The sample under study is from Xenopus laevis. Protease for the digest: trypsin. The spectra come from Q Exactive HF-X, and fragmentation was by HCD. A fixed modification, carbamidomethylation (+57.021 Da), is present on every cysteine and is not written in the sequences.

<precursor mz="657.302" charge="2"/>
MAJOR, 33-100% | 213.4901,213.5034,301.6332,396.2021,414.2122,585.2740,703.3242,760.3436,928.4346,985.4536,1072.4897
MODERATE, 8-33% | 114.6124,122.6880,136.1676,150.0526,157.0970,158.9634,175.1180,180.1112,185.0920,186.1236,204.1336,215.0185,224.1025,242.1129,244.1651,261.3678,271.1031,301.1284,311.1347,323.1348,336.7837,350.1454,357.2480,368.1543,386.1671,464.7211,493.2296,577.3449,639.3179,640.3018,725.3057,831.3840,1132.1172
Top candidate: SGPSGPAGPSGEEGK, probability 99%
Mods: none
Calculated mass: 1312.5895 Da
Cleavages seen: 8 of 14
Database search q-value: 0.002
From protein: Collagen type I alpha 2 L homeolog isoform X1 (col1a2.L, A0A1L8FVR5)
Species: Xenopus laevis
Precursor neutral mass: 1312.589 Da
Labelled peaks: 204.1336 [y(2)]; 703.3242 [y(7)]; 760.3436 [y(8)]; 831.3840 [y(9)]; 928.4346 [y(10)]; 464.7211 [y(10)^2]; 985.4536 [y(11)]; 493.2296 [y(11)^2]; 1072.4897 [y(12)]; 585.2740 [y(13)^2]; 242.1129 [b(3)]; 386.1671 [b(5)]; 186.1236 [y(2)-H2O]; 224.1025 [b(3)-H2O]; 311.1347 [b(4)-H2O]; 368.1543 [b(5)-H2O]; 157.0970 [internal PS-CO]; 185.0920 [internal PS]